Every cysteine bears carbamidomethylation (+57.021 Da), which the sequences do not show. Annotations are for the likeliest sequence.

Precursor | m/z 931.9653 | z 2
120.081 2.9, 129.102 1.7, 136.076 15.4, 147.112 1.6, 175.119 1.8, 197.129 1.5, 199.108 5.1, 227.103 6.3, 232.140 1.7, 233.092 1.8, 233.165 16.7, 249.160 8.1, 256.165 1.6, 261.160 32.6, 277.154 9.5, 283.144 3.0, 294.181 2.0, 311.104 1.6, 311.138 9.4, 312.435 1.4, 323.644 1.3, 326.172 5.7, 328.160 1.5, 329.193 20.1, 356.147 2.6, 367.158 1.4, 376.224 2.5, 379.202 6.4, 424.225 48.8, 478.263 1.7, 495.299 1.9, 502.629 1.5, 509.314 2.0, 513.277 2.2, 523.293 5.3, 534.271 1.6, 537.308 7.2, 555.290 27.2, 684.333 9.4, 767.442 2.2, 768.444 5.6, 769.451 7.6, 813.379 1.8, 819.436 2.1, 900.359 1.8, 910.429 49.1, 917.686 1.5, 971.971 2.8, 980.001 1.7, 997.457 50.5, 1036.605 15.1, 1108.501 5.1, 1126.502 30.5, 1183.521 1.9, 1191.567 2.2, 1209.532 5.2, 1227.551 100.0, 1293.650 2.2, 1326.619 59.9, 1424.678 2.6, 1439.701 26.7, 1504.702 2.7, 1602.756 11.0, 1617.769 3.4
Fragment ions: {"120.081": "Imm-F", "136.076": "Imm-Y", "175.119": "y1", "199.108": "int PE-CO", "227.103": "int PE", "232.140": "y2", "233.165": "a2", "249.160": "int YL-CO", "261.160": "b2", "277.154": "int YL", "283.144": "int FY-CO", "311.138": "int FY", "329.193": "y3", "356.147": "int PEE", "376.224": "int YLV", "424.225": "b3", "509.314": "a4", "523.293": "int FYLV", "537.308": "b4", "555.290": "y5", "684.333": "y6", "813.379": "y7", "910.429": "y8", "997.457": "y9", "1108.501": "y10-H2O", "1126.502": "y10", "1209.532": "y11-H2O", "1227.551": "y11", "1326.619": "y12", "1439.701": "y13", "1602.756": "y14"}
Top hit: IFYLVTESPEEPEPGR - 99%
Modified residues: none
Molecular formula: C85H127N19O28
Calculated mass: 1861.9098 Da
Protein's organism: Trichoplusia ni
Residues whose order the peaks leave open: I1-F2, P12-E13

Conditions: The study covers Spodoptera frugiperda and Trichoplusia ni. Proteolysis: trypsin. Fragment peaks have been charge-reduced to 1+ wherever their charge could be determined.